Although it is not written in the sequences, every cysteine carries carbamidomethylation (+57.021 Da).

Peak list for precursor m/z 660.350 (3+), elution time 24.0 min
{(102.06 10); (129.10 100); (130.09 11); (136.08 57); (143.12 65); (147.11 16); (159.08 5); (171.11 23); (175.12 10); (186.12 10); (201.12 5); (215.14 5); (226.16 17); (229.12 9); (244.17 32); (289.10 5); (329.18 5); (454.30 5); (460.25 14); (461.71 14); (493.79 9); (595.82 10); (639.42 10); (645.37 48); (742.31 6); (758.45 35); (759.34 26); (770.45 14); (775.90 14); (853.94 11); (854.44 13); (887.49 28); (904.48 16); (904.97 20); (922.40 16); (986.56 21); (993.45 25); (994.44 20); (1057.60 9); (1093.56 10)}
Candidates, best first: {"KIENCNYAVELGKNKAK": "90%", "GITGVEDKESWHGKPLPK via the M+1 peak": "5%"}
Different peptides fit this precursor.
Monoisotopic mass: 1978.0306 Da
Bonds covered: 4 of 16
Measured neutral mass: 1978.028 Da
Fragment annotation, assuming the first:
147.11,y1 +K
759.34,b6
922.40,b7 +Y
461.71,b7²⁺
993.45,b8 +A
129.10,y1-H2O
130.09,y1-NH3
201.12,y2-NH3
742.31,b6-NH3
102.06,imm. E
136.08,imm. Y

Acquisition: Origin (species): Homo sapiens. Sample details: material: peripheral blood mononuclear cells; treatment: inflammatory stimulation plus dexamethasone; extract: cytoplasmic proteins. The peptides come from proteins digested with trypsin. The spectra were recorded with HCD fragmentation.